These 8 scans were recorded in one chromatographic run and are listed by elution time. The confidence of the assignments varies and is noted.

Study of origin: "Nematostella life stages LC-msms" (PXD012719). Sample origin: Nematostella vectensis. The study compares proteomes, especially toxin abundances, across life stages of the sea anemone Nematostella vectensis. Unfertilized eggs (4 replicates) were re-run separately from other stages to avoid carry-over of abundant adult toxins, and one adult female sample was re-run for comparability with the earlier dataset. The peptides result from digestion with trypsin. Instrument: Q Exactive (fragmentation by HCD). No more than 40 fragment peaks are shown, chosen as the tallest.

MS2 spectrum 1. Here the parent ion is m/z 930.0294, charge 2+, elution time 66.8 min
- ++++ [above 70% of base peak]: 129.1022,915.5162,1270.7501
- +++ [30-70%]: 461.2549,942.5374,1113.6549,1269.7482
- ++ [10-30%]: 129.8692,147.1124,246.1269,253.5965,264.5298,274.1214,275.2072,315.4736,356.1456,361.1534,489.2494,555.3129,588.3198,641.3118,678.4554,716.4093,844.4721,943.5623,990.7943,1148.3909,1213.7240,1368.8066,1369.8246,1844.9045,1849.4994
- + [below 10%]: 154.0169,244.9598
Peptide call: KSC[Carbamidomethyl]IVGVVVPEETALKK with an M+2 precursor
How sure: 0.90
Annotation: y1 +K (147.1124), y2 +K (275.2072), y8 (915.5162), y10 +VV (1113.6549), y12 +GV (1269.7482), y13 +V (1368.8066), b4 (489.2494), b5 +V (588.3198), b9 (942.5374), y1-H2O (129.1022), a4 (461.2549), internal PEE (356.1456), internal SC[Carbamidomethyl]I (361.1534), internal PEETAL (641.3118), y12 13C (1270.7501)

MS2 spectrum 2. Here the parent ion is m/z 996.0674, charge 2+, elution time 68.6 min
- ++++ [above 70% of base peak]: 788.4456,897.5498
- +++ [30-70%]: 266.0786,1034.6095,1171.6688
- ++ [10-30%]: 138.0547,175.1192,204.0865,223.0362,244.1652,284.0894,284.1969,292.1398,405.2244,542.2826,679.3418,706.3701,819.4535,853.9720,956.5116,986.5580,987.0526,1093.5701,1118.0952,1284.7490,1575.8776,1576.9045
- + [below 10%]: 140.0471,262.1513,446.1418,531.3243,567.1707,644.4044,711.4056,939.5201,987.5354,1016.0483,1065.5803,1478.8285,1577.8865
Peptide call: IGIMPGHIHHPGVIGIVSR with an M+1 precursor
How sure: 0.99
Annotation: y1 +R (175.1192), y2 +S (262.1513), y5 +GIV (531.3243), y6 +I (644.4044), y9 +PGV (897.5498), y10 +H (1034.6095), y11 +H (1171.6688), y12 +I (1284.7490), y13++ +H (711.4056), y14 +G (1478.8285), y15 +P (1575.8776), y15++ (788.4456), y16++ +M (853.9720), b3 +IGI (284.1969), b7 (706.3701), b8 +I (819.4535), b9 +H (956.5116), b10 +H (1093.5701), a10 (1065.5803), p-H2O++ (986.5580), p-NH3++ (987.0526), internal PGH (292.1398), internal PGHI (405.2244), internal PGHIH (542.2826), internal PGHIHH (679.3418)

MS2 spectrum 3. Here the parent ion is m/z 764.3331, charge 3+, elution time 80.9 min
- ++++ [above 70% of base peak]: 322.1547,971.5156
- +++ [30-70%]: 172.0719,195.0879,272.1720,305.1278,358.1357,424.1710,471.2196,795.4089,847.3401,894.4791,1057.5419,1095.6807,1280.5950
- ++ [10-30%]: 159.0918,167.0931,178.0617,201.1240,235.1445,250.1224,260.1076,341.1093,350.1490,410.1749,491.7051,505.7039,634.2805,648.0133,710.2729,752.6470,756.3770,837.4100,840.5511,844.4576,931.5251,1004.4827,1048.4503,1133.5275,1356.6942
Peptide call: GHDDLGDHYFEC[Carbamidomethyl]GDLNNALK with an M+1 precursor
How sure: 0.90
Annotation: y8 (844.4576), y9 +C[Carbamidomethyl] (1004.4827), y10 +E (1133.5275), y11 +F (1280.5950), y18++ (1048.4503), b2 +GH (195.0879), b7 (710.2729), b8 +H (847.3401), b8++ (424.1710), b9++ +Y (505.7039), a2 (167.0931)

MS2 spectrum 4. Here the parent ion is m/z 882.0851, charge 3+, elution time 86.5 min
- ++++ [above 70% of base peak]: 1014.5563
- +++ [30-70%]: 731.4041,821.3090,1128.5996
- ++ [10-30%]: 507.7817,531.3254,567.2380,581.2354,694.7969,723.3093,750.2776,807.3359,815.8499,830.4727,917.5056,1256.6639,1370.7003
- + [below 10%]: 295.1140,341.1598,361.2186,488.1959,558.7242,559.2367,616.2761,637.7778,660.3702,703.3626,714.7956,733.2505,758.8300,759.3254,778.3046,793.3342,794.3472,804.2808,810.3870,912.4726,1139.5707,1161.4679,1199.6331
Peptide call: [Carbamyl]-NHC[Carbamidomethyl]GTHAPGWLNGANPSVAEGIVSR
How sure: 0.85
Alternative assignments: another sequence or form, probability 0.15
Annotation: y3 +VSR (361.2186), y5 +GI (531.3254), y6 +E (660.3702), y7 +A (731.4041), y8 +V (830.4727), y9 +S (917.5056), y10 +P (1014.5563), y10++ (507.7817), y11 +N (1128.5996), y12 +A (1199.6331), y13 +G (1256.6639), y14 +N (1370.7003), y18++ (912.4726), b2 +[Carbamyl]-NH (295.1140), b6 (750.2776), b7 +A (821.3090), b9++ +PG (488.1959), b10 +W (1161.4679), b10++ (581.2354), b11++ +L (637.7778), b12++ +N (694.7969), b13++ +G (723.3093), b14++ +A (758.8300), b15++ +N (815.8499), b6-NH3 (733.2505), b7-NH3 (804.2808), b13-NH3++ (714.7956), b15-NH3++ (807.3359), internal PGW (341.1598), b14++ 13C (759.3254)

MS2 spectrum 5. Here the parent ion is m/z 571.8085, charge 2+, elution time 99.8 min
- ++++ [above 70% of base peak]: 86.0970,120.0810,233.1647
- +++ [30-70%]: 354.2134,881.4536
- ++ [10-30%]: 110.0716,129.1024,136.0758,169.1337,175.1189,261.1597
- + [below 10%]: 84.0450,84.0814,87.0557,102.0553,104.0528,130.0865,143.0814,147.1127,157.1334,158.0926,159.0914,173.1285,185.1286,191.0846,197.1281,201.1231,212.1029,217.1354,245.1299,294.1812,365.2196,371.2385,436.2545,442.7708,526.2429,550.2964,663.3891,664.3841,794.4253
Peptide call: FISMLNAAFK with an M+1 precursor
How sure: 0.99
Annotation: y1 +K (147.1127), y2 +F (294.1812), y3 +A (365.2196), y4 +A (436.2545), y5 +N (550.2964), y6 +L (663.3891), y7 +M (794.4253), y8 +S (881.4536), b2 +FI (261.1597), y1-H2O (129.1024), y1-NH3 (130.0865), a2 (233.1647), internal AA (143.0814), internal IS-CO (173.1285), internal IS (201.1231), internal ML-CO (217.1354), internal ML (245.1299), imm. K-NH3 (84.0814), imm. L/I (86.0970), imm. N (87.0557), imm. M (104.0528), imm. F (120.0810)

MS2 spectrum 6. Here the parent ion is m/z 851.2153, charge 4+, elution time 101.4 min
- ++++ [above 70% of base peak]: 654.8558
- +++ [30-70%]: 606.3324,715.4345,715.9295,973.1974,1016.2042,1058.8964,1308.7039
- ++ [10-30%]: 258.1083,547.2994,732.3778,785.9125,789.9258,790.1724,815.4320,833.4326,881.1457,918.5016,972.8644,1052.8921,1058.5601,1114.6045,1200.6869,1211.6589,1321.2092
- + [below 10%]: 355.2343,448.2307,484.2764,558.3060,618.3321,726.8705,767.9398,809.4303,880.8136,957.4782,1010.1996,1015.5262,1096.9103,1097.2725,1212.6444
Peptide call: ILQEYITQEGHKLELAPKPPPALTNAVSWR with an M+2 precursor
How sure: 0.60
Alternative assignments: ILQEYITQ[Deamidated]EGHKLELAPKPPPALTNAVSWR with an M+1 precursor, probability 0.25
The extra dalton could be deamidation or an isotope peak.
Annotation (top candidate): y3 +SWR (448.2307), y4 +V (547.2994), y5 +A (618.3321), y6 +N (732.3778), y7 +T (833.4326), y10 +PAL (1114.6045), y11 +P (1211.6589), y11++ (606.3324), y12 +P (1308.7039), y12++ (654.8558), y24+++ (880.8136), y25+++ +I (918.5016), y26+++ +Y (972.8644), y28+++ +QE (1058.5601), b3 +ILQ (355.2343), b4 +E (484.2764), internal QE (258.1083), y24+++ 13C (881.1457), y26+++ 13C (973.1974), y28+++ 13C (1058.8964)

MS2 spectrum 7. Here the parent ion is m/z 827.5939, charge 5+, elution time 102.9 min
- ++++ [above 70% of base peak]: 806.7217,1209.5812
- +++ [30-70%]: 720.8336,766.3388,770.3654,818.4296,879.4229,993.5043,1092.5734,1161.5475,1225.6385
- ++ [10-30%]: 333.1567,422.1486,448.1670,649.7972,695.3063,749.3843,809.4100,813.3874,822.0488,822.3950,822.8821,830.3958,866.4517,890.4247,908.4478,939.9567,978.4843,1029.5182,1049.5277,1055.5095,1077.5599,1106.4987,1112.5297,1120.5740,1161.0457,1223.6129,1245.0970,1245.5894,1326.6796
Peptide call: AIESGKYPFVMC[Carbamidomethyl]NFAPPDMVGHTGKYDAAVIAC[Carbamidomethyl]TATDK with an M+1 precursor
How sure: 0.90
Annotation: y6 (695.3063), y7 +A (766.3388), y8 +I (879.4229), y9 +V (978.4843), y10 +A (1049.5277), y11 +A (1120.5740), y18++ (939.9567), y21++ +DMV (1112.5297), y22++ +P (1161.0457), y23++ +P (1209.5812), y23+++ (806.7217), y24++ +A (1245.0970), y24+++ (830.3958), b7 (749.3843), b9 +PF (993.5043), b10 +V (1092.5734), b11 +M (1223.6129), b14++ +C[Carbamidomethyl]NF (822.8821), internal NFA (333.1567), internal C[Carbamidomethyl]NF (422.1486), y22++ 13C (1161.5475), y24++ 13C (1245.5894)

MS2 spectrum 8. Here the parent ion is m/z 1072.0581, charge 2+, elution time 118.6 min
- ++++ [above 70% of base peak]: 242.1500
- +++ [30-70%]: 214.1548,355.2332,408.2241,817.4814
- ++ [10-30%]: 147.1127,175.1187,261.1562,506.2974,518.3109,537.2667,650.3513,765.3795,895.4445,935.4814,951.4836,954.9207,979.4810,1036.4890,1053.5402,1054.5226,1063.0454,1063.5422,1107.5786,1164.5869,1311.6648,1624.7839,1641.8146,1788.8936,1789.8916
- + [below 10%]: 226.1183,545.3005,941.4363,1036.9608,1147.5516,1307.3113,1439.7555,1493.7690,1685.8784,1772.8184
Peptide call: [Carbamidomethyl]-LAIFSDKFQTGLDLEFNK
How sure: 0.70
Alternative assignments: another sequence or form, probability 0.30
Annotation: y1 +K (147.1127), y2 +N (261.1562), y3 +F (408.2241), y4 +E (537.2667), y5 +L (650.3513), y6 +D (765.3795), y8 +GL (935.4814), y10 +QT (1164.5869), y11 +F (1311.6648), y12 +K (1439.7555), y14 +SD (1641.8146), y15 +F (1788.8936), y16++ +I (951.4836), b2 +[Carbamidomethyl]-LA (242.1500), b3 +I (355.2332), b9 (1107.5786), b13 (1493.7690), y10-NH3 (1147.5516), y14-NH3 (1624.7839), a2 (214.1548), p-H2O++ (1063.0454), p-NH3++ (1063.5422), y15 13C (1789.8916)